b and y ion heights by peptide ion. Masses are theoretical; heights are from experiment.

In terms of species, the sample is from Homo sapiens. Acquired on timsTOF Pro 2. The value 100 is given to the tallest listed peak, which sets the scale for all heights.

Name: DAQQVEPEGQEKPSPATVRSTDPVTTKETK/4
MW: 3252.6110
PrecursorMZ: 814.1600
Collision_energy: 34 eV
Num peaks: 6
315.13 100 b3
443.19 92 b4
542.26 79 b5
671.30 71 b6
903.51 70 y8
954.42 41 b9

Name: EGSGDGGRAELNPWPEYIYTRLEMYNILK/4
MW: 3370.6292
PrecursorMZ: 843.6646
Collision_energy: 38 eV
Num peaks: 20
260.20 44 y2
458.69 32 b10^2
515.23 53 b11^2
572.25 80 b12^2
620.78 44 b13^2
713.82 39 b14^2
716.30 25 b8
860.46 34 y13^2
916.38 43 b10
924.98 9 y14^2
973.51 100 y15^2
1029.46 28 b11
1046.47 20 b19^2
1066.55 32 y16^2
1115.07 67 y17^2
1143.50 33 b12
1179.66 13 y9
1240.56 24 b13
1426.63 26 b14
1556.85 33 y12

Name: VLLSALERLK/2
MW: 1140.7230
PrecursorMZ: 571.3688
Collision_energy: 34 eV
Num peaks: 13
213.16 31 b2
260.20 18 y2
326.24 18 b3
416.30 28 y3
484.31 12 b5
545.34 32 y4
658.42 41 y5
729.46 57 y6
816.49 32 y7
882.54 16 b8
929.58 100 y8
995.62 26 b9
1042.66 23 y9

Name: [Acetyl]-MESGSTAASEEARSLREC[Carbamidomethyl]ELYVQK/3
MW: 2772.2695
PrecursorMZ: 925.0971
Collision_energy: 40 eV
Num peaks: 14
275.17 93 y2
303.10 81 b2
390.13 100 b3
706.27 83 b7
777.31 53 b8
853.39 97 b16^2
1034.51 68 y17^2
1120.55 86 y19^2
1164.07 57 y20^2
1200.53 83 b21^2
1236.10 90 y22^2
1250.06 52 b22^2
1300.62 48 y23^2
1314.09 63 b23^2

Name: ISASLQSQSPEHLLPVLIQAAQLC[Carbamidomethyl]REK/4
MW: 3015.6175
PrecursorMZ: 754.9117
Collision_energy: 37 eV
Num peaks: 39
272.16 59 b3
276.16 64 y2
359.19 28 b4
417.22 51 y6^2
432.26 68 y3
452.74 57 y7^2
488.26 46 y8^2
552.28 79 y9^2
592.29 46 y4
600.34 49 b6
608.83 55 y10^2
633.31 55 b12^2
665.37 100 y11^2
705.37 89 y5
746.39 46 b14^2
763.43 56 y13^2
819.97 82 y14^2
833.43 62 y6
844.45 89 b16^2
876.51 57 y15^2
901.00 66 b17^2
904.47 29 y7
945.04 42 y16^2
957.54 30 b18^2
975.50 68 y8
1021.57 60 b19^2
1058.09 28 y18^2
1101.61 51 y19^2
1103.56 21 y9
1165.64 29 y20^2
1209.15 59 y21^2
1216.65 15 y10
1265.61 51 b12
1273.18 72 y22^2
1329.72 7 y23^2
1329.73 25 y11
1378.70 21 b13
1491.78 54 b14
1638.94 25 y14

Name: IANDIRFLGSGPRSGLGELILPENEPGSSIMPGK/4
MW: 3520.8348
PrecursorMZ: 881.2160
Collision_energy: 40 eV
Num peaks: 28
301.19 24 y3
432.23 34 y4
437.23 53 y9^2
671.82 98 y13^2
683.38 24 b6
719.38 41 y7
728.36 100 y14^2
771.41 46 b15^2
776.40 38 y8
830.45 41 b7
856.47 37 b17^2
873.45 60 y9
905.97 41 y17^2
920.99 36 b18^2
943.54 12 b8
977.53 64 b19^2
1002.49 14 y10
1019.53 50 y20^2
1034.07 100 b20^2
1090.61 60 b21^2
1116.54 33 y11
1144.61 20 b11
1203.66 44 b23^2
1245.58 17 y12
1261.65 29 y25^2
1325.20 18 b25^2
1342.63 29 y13
1455.71 34 y14

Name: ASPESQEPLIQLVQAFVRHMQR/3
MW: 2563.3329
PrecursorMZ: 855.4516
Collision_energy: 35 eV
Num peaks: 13
286.14 84 y4^2
385.17 88 b4
472.20 52 b5
600.26 52 b6
729.30 39 b7
826.45 6 y6
918.52 100 y15^2
983.05 56 y16^2
1047.08 56 y17^2
1090.59 50 y18^2
1155.11 65 y19^2
1172.61 65 y9
1203.64 43 y20^2

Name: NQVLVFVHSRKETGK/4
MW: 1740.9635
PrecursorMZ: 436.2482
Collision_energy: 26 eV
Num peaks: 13
243.11 48 b2
305.18 48 y3
342.18 42 b3
403.23 67 y7^2
434.22 21 y4
471.76 50 y8^2
594.83 42 y10^2
644.36 100 y11^2
700.90 37 y12^2
701.40 40 b6
805.45 43 y7
942.51 26 y8
1041.58 31 y9

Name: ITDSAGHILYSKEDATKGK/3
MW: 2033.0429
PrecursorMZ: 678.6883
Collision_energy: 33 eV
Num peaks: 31
330.17 62 b3
332.23 54 y3
341.66 75 b7^2
433.28 51 y4
454.75 58 b9^2
482.26 63 y9^2
488.24 57 b5
579.79 49 b11^2
619.34 51 y6
620.33 59 y11^2
682.32 36 b7
708.36 70 b13^2
745.40 85 y13^2
748.38 86 y7
773.91 66 y14^2
795.40 37 b8
809.43 74 y15^2
851.92 26 b16^2
852.95 28 y16^2
876.48 34 y8
908.48 31 b9
910.46 100 y17^2
915.97 81 b17^2
944.48 47 b18^2
960.99 46 y18^2
963.51 36 y9
1071.55 32 b10
1126.57 31 y10
1158.58 19 b11
1239.66 28 y11
1352.74 18 y12

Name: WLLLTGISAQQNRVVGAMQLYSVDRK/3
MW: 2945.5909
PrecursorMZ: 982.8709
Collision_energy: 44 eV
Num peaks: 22
303.21 39 y2
413.25 72 b3
526.34 33 b4
604.34 49 y5
605.82 74 y10^2
627.39 32 b5
684.41 44 b6
767.40 49 y6
797.49 37 b7
880.49 47 y7
955.56 48 b9
996.53 32 y17^2
1075.56 52 y19^2
1083.62 51 b10
1132.10 48 y20^2
1160.61 79 y21^2
1211.14 64 y22^2
1211.68 100 b11
1267.68 66 y23^2
1324.22 53 y24^2
1325.72 43 b12
1366.71 32 y12

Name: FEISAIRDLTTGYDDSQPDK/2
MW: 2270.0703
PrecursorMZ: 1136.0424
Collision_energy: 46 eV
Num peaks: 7
359.19 100 y3
574.28 56 y5
689.31 99 y6
932.48 53 b8
1024.42 25 y9
1304.68 43 b12
1697.80 53 b15